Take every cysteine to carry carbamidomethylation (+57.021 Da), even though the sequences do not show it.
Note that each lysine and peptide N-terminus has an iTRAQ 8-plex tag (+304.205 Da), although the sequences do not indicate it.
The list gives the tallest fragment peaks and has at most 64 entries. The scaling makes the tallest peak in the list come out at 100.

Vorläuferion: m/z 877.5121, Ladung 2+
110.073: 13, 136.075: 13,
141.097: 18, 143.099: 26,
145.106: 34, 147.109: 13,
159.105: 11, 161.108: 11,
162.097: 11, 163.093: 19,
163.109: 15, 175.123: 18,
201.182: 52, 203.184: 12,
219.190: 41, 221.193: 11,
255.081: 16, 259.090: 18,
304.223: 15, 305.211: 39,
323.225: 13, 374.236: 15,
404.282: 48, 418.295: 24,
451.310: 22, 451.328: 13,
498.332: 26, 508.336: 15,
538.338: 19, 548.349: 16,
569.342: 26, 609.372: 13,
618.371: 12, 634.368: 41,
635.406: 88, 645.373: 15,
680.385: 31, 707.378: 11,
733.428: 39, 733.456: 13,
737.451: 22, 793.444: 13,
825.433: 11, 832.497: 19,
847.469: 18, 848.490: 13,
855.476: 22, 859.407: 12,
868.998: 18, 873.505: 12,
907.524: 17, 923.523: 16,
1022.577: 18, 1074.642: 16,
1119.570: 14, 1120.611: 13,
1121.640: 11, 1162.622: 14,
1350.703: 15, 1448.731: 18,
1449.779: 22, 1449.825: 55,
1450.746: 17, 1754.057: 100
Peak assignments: {"imm. H": 110.073, "intact tag": 305.211, "b1": 404.282, "y4": 498.332, "y5-NH3": 618.371, "y5": 635.406, "b3": 680.385, "y7": 847.469, "parent-NH3++": 868.998, "b5": 907.524, "b7": 1119.570, "y11": 1350.703, "b10-NH3": 1449.779}
Assignment: VFEINPDHPIIR
ID confidence: 90%
Competing matches: -
Monoisotopic mass: 1752.9830 Da
Share of listed intensity explained: 26%
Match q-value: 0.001
Measured neutral mass: 1753.010 Da
Looks chimeric with: SLEVVWQASK (2+), giving b3 634.368, b4 733.428, b5 832.497, y6 1022.577

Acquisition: Taxonomy: Arachis hypogaea. Sample conditions: run type: fraction series; material: shell; extract: high-pH reversed-phase peptide fraction; itraq channels: mixed treatment conditions. Digest: trypsin. The peptides were measured on TripleTOF 5600.